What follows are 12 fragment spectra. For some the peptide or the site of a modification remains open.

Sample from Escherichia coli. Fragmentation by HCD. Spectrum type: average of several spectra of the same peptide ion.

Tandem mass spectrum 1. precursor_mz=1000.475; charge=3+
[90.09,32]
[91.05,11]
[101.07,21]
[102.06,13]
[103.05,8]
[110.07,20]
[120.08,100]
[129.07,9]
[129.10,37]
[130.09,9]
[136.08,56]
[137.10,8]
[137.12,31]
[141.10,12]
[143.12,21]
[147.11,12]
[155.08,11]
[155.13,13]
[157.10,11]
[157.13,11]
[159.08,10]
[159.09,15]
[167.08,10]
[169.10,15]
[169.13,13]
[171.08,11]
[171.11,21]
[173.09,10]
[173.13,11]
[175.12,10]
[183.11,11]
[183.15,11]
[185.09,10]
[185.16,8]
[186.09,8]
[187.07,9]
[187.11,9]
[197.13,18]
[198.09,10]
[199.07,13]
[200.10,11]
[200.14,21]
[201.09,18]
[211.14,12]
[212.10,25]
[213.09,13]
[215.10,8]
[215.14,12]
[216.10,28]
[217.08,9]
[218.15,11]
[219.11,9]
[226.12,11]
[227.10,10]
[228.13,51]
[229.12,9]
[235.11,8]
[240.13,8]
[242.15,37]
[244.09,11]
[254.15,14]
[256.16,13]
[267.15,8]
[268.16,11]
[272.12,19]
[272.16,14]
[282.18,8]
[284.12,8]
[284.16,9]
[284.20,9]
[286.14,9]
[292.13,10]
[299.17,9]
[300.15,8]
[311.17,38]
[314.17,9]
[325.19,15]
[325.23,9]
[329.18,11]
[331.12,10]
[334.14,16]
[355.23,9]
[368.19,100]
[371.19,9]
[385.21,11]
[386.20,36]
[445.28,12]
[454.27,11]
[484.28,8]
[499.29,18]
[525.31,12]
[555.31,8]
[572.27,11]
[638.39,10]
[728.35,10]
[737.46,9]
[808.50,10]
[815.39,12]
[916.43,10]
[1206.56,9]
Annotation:
ion	m/z
y1 +K	147.11
y2 +A	218.15
y4 +NI	445.28
y12	1206.56
y1-18	129.10
y1-17	130.09
y2-18	200.14
y6-18^2+	329.18
y7-18^2+	386.20
imm. Q	101.07
imm. E	102.06
imm. F	120.08
Best hit: FQEVIS(+79.97)LM(+15.99)AITGIFFGSDTGNTENIAK (20%) / FQEVISLM(+15.99)AIT(+79.97)GIFFGSDTGNTENIAK (15%) / FQEVISLM(+15.99)AITGIFFGSDTGNT(+79.97)ENIAK (10%) / FQEVISLM(+15.99)AITGIFFGSDT(+79.97)GNTENIAK (5%) / anything else (50%)
Localization is not certain.

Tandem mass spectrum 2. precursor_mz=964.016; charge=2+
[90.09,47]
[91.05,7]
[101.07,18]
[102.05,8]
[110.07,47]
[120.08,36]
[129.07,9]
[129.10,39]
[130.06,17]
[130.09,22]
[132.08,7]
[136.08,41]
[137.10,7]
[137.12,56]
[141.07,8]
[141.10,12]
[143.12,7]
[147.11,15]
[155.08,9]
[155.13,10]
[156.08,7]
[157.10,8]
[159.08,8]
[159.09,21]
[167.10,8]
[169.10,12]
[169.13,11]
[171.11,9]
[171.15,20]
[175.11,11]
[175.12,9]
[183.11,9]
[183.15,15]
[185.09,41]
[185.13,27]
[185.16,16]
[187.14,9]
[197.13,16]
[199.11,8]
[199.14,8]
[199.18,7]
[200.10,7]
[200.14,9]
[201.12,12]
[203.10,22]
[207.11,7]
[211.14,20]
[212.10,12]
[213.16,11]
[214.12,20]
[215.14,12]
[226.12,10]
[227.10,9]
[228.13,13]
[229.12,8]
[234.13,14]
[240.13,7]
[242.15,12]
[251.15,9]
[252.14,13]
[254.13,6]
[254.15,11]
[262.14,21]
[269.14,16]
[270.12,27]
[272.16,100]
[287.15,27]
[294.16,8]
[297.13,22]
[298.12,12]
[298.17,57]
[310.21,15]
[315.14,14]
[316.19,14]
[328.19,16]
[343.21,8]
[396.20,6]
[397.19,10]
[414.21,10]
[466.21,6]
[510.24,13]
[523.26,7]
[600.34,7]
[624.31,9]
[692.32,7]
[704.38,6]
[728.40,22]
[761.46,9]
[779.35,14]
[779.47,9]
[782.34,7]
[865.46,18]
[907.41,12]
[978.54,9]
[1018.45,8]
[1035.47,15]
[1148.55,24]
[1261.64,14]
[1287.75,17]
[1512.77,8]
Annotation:
ion	m/z
y1 +R(+10.01)	185.13
y2 +S	272.16
y6	692.32
y7 +S	779.35
y8 +Q	907.41
y9 +Q	1035.47
y10 +L	1148.55
y11 +L	1261.64
y13 +DK(+8.01)	1512.77
b2 +TT	203.10
b3 +L	316.19
b7	779.47
y2-18	254.15
y9-17	1018.45
b2-18	185.09
b3-18	298.17
b7-18	761.46
a2	175.11
LVD internal	328.19
imm. Q	101.07
imm. F	120.08
Best hit: TTLVDK(+8.01)LLQQSGTFDSR(+10.01) (99%)
Residues the ladder does not order: D5-K6, G12-D15

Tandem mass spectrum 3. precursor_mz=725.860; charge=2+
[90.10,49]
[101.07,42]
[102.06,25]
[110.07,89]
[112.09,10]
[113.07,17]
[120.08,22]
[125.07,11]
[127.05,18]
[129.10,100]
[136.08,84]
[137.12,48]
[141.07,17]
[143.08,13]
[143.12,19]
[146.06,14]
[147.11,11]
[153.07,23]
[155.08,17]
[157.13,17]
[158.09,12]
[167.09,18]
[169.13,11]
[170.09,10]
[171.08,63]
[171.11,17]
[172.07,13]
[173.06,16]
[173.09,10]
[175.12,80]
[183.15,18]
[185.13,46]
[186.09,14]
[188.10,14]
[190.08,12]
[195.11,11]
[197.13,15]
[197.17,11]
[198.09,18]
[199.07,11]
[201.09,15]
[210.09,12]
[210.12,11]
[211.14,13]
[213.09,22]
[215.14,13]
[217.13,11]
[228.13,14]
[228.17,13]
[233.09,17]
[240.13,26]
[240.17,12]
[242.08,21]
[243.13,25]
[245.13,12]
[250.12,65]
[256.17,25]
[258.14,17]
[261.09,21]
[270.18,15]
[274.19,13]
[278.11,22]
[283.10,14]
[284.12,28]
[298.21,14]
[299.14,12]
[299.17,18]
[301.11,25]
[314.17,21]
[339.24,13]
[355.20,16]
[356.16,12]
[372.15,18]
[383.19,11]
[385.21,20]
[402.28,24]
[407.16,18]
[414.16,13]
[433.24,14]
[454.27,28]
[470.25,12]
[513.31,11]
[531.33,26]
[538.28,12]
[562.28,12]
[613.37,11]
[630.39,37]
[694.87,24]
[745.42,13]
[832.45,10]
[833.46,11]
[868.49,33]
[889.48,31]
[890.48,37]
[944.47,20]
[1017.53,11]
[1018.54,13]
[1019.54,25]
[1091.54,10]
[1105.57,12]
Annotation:
ion	m/z
y1 +R	175.12
y2 +V	274.19
y3 +K	402.28
y4 +E	531.33
y5 +V	630.39
y6 +D	745.42
y7 +S	832.45
y8 +G	889.48
y10 +GA	1017.53
y1-17	158.09
y4-18	513.31
b2-18	171.08
imm. E	102.06
imm. R-17	112.09
y7 isotope	833.46
y10 isotope	1018.54
Best hit: STGTSGAGSDVEKVR (99%)
Residues the ladder does not order: S1-S5, G6-A7

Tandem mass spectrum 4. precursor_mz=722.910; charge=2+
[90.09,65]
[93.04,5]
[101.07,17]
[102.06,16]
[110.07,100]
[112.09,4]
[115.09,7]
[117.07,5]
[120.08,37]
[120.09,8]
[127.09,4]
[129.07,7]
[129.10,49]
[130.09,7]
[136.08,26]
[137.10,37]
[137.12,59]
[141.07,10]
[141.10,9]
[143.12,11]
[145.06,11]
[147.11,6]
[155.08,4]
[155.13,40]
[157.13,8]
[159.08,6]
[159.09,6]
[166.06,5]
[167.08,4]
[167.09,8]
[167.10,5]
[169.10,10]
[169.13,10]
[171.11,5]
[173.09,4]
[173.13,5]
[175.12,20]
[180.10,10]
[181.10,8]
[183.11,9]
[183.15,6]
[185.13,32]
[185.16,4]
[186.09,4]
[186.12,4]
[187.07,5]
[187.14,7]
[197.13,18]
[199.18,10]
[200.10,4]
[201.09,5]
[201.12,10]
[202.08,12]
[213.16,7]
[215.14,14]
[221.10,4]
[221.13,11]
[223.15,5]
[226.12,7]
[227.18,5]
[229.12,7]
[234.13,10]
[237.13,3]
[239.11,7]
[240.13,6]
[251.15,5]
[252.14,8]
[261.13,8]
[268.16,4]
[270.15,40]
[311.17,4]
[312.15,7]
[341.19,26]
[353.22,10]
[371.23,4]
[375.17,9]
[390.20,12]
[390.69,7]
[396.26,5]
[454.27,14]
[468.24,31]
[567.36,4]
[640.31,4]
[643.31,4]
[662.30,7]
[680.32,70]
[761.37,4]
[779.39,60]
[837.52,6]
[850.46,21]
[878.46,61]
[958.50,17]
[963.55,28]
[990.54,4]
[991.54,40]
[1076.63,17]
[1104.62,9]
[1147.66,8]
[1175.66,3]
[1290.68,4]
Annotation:
ion	m/z
y1 +K(+8.01)	155.13
y2 +D	270.15
y3 +A	341.19
y4 +L	454.27
y5 +L	567.36
b3 +VSR(+10.01)	353.22
b4 +D	468.24
b6 +PD	680.32
b7 +V	779.39
b7^2+	390.20
b8 +V	878.46
b9 +L	991.54
b10 +L	1104.62
b11 +A	1175.66
b12 +D	1290.68
y1-18	137.12
y2-18	252.14
b2-18	169.10
a8	850.46
a9	963.55
a10	1076.63
a11	1147.66
PDV internal	312.15
Best hit: VSR(+10.01)DPDVVLLADK(+8.01) (99%)
Residues the ladder does not order: V1-R3, P5-D6

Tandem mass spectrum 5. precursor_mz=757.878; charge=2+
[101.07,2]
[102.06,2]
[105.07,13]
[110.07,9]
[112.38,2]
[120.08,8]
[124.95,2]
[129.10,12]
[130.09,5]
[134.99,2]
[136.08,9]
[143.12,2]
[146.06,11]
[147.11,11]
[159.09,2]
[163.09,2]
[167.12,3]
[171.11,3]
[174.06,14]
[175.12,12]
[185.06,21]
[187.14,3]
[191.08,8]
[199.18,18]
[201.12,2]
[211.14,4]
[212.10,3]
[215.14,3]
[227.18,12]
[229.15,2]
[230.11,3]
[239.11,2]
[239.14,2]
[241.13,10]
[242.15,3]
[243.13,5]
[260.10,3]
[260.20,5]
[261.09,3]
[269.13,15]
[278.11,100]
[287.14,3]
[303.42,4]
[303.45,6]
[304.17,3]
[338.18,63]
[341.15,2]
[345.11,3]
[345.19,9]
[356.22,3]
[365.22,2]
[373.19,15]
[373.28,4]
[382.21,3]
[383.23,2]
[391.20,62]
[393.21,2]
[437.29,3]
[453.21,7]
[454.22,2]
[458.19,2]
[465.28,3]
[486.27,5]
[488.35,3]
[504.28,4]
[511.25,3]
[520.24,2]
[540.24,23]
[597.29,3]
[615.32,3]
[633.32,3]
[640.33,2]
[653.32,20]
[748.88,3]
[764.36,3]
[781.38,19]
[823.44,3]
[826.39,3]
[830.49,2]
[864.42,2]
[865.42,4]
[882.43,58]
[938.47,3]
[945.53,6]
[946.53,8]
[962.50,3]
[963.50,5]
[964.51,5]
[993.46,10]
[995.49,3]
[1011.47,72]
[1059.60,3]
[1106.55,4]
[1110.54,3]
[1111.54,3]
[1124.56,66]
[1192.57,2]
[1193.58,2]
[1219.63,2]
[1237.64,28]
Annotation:
ion	m/z
y1 +R	175.12
y2 +Y	338.18
y3 +D	453.21
y4 +S	540.24
y5 +I	653.32
y6 +Q	781.38
y7 +T	882.43
y8 +E	1011.47
y9 +L	1124.56
y10 +L	1237.64
b2 +SW(+3.99)	278.11
b3 +L	391.20
b4 +L	504.28
b5 +E	633.32
y6-17	764.36
y7-18	864.42
y8-18	993.46
y9-18	1106.55
y10-18	1219.63
b2-18	260.10
b3-18	373.19
b4-18	486.27
b5-18	615.32
LL-28 internal	199.18
IS internal	201.12
TQ-18 internal	212.10
LE-28 internal	215.14
LL internal	227.18
TQ internal	230.11
QI internal	242.15
LE internal	243.13
W(+3.99)L internal	304.17
LLE internal	356.22
imm. Q	101.07
imm. E	102.06
imm. Y	136.08
imm. W	159.09
Best hit: SW(+3.99)LLETQISDYR (99%)
Residues the ladder does not order: S1-W2

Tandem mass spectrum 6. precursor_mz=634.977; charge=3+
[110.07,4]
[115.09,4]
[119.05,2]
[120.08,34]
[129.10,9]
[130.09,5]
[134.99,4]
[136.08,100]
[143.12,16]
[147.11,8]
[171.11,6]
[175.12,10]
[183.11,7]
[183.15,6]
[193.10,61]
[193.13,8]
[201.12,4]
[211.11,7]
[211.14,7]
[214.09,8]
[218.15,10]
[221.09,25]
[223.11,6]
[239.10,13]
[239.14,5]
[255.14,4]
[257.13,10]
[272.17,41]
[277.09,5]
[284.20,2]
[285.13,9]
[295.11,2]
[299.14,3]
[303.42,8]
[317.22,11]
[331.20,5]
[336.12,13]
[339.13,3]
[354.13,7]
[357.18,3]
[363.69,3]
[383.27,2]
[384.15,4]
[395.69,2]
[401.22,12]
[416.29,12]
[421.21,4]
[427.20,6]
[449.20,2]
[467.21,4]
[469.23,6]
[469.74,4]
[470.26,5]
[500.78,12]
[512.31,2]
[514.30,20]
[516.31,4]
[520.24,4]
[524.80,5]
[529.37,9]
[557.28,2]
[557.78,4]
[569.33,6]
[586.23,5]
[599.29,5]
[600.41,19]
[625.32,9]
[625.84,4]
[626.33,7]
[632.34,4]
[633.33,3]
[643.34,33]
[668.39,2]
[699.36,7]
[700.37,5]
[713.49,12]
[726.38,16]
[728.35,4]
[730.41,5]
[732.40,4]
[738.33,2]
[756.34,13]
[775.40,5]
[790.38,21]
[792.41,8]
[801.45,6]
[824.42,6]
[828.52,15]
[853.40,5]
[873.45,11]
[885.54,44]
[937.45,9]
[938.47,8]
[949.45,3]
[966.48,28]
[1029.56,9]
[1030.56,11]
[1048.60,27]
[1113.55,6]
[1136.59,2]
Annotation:
ion	m/z
y1 +R	175.12
y2 +P	272.17
y3 +E	401.22
y4 +I	514.30
y5 +E	643.34
y6 +M(+15.99)	790.38
y6^2+	395.69
y7 +F	937.45
y7^2+	469.23
b2 +GI	171.11
b7	756.34
b8 +P	853.40
b8^2+	427.20
b9 +L	966.48
b10 +F	1113.55
b10^2+	557.28
y2-17	255.14
y6-64	726.38
y6-64^2+	363.69
y7-64	873.45
b7-18	738.33
b9-17	949.45
a2	143.12
a7	728.35
imm. H	110.07
imm. F	120.08
Best hit: GIW(+3.99)NHGSPLFM(+15.99)EIEPR (99%)
Residues the ladder does not order: G1-I2, W3-S7

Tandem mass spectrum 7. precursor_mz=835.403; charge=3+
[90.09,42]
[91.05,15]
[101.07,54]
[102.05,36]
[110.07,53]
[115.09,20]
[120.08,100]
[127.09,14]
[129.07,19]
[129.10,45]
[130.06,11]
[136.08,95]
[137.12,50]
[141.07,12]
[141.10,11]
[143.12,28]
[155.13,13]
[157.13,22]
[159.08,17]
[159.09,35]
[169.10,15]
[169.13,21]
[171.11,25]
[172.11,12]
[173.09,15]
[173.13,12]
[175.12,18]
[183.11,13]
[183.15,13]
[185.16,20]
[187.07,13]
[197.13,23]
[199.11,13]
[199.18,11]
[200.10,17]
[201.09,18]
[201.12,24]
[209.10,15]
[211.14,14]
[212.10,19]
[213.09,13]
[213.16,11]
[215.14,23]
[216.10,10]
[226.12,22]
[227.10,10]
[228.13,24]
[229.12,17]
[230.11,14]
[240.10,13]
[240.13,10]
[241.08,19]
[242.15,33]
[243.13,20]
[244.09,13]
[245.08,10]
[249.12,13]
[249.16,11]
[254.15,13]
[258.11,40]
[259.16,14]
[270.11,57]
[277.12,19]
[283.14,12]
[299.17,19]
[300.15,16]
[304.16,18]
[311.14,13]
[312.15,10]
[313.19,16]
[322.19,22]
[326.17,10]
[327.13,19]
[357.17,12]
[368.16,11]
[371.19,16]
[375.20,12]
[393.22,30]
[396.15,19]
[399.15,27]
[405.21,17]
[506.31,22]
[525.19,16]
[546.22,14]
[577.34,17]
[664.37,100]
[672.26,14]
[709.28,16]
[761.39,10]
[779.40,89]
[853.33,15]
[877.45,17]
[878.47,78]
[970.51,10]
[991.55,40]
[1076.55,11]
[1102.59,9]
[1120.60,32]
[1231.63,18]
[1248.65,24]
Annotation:
ion	m/z
y1 +R	175.12
b8	853.33
y4-17^2+	240.13
y14-17^2+	761.39
b5-18	396.15
b6-18	525.19
b7-18	672.26
imm. E	102.05
imm. H	110.07
imm. F	120.08
imm. Y	136.08
Best hit: SGPGDEFYLQ(+0.98)AVQ(+0.98)ELVDSALAHR (55%) / anything else (45%)

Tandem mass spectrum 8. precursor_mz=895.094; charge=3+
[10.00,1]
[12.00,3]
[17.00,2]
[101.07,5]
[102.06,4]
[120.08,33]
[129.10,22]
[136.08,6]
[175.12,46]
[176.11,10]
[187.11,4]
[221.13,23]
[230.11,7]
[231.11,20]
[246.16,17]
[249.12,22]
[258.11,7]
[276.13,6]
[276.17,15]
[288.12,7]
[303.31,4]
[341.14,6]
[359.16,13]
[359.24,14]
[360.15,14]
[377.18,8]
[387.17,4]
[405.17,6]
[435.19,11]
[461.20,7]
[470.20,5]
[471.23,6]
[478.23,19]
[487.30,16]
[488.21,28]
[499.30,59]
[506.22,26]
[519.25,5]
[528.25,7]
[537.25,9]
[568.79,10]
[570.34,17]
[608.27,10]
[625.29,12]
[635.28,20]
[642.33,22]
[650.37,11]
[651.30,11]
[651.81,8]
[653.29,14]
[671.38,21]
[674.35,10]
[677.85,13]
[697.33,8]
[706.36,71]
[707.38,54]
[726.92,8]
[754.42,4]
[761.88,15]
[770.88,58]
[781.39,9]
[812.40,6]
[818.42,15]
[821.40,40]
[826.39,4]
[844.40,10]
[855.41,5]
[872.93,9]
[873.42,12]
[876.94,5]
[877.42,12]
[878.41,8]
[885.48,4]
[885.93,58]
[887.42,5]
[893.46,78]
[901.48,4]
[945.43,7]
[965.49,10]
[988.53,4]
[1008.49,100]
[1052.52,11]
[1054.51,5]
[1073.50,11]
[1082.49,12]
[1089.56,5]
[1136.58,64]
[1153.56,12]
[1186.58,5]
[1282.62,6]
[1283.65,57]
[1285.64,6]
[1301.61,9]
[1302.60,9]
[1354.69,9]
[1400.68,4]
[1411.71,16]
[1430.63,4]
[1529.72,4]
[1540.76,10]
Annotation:
ion	m/z
y1 +R	175.12
y4 +PQV	499.30
y5 +A	570.34
y6 +T	671.38
y7 +M(+15.99)	818.42
y8 +F	965.49
y9 +S	1052.52
y10 +T	1153.56
y11 +E	1282.62
b4	471.23
b6 +PE	697.33
b7 +F	844.40
b8 +T	945.43
b11 +Q(+0.98)ID	1302.60
y7-64	754.42
y8-64	901.48
y9-64	988.53
y10-64	1089.56
b5-17^2+	276.13
b7-18	826.39
imm. Q	101.07
imm. E	102.06
imm. F	120.08
Best hit: ADRQPEFTQ(+0.98)IDVETSFM(+15.99)TAPQVR (99%)
Residues the ladder does not order: A1-Q4, P5-E6, Q9-D11, P20-V22

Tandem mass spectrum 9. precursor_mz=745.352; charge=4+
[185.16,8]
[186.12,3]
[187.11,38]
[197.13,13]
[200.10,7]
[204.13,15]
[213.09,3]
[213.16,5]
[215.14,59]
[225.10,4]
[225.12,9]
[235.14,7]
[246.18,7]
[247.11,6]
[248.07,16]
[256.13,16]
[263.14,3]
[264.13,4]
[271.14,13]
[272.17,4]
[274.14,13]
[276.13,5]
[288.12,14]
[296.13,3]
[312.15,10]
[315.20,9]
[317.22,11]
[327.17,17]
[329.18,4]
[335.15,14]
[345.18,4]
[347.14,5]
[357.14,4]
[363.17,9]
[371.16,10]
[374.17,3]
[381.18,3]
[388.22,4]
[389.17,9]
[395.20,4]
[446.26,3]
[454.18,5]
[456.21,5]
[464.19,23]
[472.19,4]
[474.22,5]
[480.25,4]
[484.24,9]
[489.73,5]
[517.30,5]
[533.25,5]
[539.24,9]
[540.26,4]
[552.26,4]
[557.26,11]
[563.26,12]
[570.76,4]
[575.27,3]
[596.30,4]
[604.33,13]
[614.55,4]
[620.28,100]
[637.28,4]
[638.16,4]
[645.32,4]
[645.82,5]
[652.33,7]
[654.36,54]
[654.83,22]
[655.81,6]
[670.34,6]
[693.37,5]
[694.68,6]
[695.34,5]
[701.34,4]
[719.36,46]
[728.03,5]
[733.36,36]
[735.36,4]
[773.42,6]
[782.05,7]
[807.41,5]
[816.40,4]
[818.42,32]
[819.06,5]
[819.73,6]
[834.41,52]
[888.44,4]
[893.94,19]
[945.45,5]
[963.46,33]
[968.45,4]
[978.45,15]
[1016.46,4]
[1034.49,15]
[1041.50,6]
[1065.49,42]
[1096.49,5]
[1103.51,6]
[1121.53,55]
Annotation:
ion	m/z
y2 +GK	204.13
y3 +L	317.22
y4 +E	446.26
y5 +A	517.30
y6 +S	604.33
y7 +D	719.36
y8 +V	818.42
y9 +C(+57.02)	978.45
y9^2+	489.73
y10 +S	1065.49
y10^2+	533.25
y2-18	186.12
y2-17	187.11
y7-18	701.34
b20-18^2+	1121.53
SAE internal	288.12
SC(+57.02)V internal	347.14
Best hit: LPDAVEEAIEAEM(+15.99)EKEISC(+57.02)VDSAELGK (90%)
Residues the ladder does not order: L1-I17, G26-K27

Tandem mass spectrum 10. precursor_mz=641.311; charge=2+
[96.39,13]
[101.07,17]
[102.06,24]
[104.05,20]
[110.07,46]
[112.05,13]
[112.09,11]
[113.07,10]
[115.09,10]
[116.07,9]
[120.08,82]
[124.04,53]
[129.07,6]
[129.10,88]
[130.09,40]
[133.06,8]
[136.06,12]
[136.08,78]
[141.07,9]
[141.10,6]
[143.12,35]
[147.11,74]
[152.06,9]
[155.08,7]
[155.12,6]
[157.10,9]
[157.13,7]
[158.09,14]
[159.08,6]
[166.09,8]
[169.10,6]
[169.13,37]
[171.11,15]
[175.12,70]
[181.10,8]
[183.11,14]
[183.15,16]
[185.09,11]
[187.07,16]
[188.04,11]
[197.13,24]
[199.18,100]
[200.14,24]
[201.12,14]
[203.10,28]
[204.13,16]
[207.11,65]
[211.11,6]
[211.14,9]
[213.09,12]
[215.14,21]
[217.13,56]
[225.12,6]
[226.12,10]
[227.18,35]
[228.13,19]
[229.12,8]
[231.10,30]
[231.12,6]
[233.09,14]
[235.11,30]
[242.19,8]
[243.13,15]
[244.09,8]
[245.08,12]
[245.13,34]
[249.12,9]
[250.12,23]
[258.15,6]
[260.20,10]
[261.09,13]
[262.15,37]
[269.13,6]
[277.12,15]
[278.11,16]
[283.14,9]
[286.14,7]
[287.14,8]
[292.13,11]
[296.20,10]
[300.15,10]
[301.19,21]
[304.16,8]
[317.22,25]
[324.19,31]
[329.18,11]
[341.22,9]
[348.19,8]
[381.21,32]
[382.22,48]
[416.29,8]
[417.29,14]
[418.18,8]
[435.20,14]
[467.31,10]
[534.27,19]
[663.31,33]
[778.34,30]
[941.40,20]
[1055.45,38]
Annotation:
ion	m/z
y1 +R	175.12
y2 +E	304.16
y3 +M	435.20
y4 +V	534.27
y5 +E	663.31
y6 +D	778.34
y7 +Y	941.40
y8 +N	1055.45
b2 +LL	227.18
b3 +N	341.22
y1-17	158.09
y2-17	287.14
y3-17	418.18
b3-17	324.19
a2	199.18
imm. E	102.06
imm. M	104.05
imm. R-17	112.09
imm. Y	136.08
Best hit: LLNYDEVMER (99%)
Residues the ladder does not order: none

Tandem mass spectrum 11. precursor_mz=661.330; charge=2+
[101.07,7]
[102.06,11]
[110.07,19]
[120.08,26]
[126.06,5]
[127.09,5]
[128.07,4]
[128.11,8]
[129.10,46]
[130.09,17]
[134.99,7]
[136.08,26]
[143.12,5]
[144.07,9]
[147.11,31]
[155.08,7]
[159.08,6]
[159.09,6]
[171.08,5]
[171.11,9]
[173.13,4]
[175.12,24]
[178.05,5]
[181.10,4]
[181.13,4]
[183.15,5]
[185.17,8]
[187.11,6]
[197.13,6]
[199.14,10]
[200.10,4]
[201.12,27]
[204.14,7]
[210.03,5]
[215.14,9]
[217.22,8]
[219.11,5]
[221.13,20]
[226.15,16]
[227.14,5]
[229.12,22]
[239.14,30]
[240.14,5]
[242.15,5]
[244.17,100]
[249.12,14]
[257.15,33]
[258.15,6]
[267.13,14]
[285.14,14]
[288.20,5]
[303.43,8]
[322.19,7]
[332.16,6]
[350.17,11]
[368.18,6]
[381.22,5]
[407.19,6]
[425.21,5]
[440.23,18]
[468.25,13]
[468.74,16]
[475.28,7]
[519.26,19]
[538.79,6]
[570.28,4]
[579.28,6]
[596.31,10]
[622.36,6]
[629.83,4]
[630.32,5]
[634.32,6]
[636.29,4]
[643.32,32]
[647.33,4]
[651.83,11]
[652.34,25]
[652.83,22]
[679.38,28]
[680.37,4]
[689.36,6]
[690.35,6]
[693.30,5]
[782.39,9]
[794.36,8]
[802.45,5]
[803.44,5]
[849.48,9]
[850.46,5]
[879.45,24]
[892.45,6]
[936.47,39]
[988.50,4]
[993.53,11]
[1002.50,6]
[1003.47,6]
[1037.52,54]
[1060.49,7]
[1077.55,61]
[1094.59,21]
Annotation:
ion	m/z
y1 +K	147.11
y2 +P	244.17
y3 +H	381.22
y4 +S	468.25
y5 +Q	596.31
y6 +W	782.39
y7 +P	879.45
y7^2+	440.23
y8 +G	936.47
y8^2+	468.74
y9 +T	1037.52
y9^2+	519.26
b2 +(+42.01)-EI	285.14
y1-18	129.10
y1-17	130.09
y2-18	226.15
y2-17	227.14
y5-17	579.28
b2-18	267.13
b3-18	368.18
b4-18	425.21
a1	144.07
a2	257.15
GP-28 internal	127.09
GP internal	155.08
TG internal	159.08
IT-18 internal	197.13
IT internal	215.14
PWQSH internal	636.29
imm. Q	101.07
imm. E	102.06
imm. H	110.07
imm. W	159.09
Best hit: (+42.01)-EITGPWQSHPK (99%)
Residues the ladder does not order: E1-I2

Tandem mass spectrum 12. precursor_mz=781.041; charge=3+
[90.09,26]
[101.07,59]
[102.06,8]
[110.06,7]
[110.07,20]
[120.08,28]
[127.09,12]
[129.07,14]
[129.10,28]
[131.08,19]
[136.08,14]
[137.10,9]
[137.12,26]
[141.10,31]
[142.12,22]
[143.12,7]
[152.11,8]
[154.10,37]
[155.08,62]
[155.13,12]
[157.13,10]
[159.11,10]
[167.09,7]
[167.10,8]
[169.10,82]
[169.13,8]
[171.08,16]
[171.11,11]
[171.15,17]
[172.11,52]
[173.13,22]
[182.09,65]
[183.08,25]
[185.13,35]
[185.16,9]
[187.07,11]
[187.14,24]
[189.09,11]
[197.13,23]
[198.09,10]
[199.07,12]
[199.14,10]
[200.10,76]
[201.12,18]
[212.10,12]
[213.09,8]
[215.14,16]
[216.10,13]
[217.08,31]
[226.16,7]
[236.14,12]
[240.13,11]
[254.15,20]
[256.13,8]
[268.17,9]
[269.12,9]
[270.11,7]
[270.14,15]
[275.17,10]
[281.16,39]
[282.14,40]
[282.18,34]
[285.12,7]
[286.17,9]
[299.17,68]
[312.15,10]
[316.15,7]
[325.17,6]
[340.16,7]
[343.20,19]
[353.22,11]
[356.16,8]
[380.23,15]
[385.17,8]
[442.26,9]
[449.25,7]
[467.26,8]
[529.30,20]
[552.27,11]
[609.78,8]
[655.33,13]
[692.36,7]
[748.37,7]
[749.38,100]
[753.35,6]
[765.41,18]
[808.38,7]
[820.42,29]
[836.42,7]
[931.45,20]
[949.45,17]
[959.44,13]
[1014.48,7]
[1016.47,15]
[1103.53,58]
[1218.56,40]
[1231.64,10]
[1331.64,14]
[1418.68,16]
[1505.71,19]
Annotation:
ion	m/z
y2^2+ +TR(+57.02)	167.09
b2 +QA	200.10
b3 +V	299.17
y2-17	316.15
y4-18^2+	236.14
b2-18	182.09
b2-17	183.08
b3-18	281.16
b3-17	282.14
b4-18	380.23
b5-18	467.26
a1	101.07
a2	172.11
VVS-18 internal	268.17
VVS internal	286.17
imm. E	102.06
imm. Y	136.08
Best hit: QAVVSAQSSLDAM(+57.02)EAGYSVGTR(+57.02) (55%) / anything else (45%)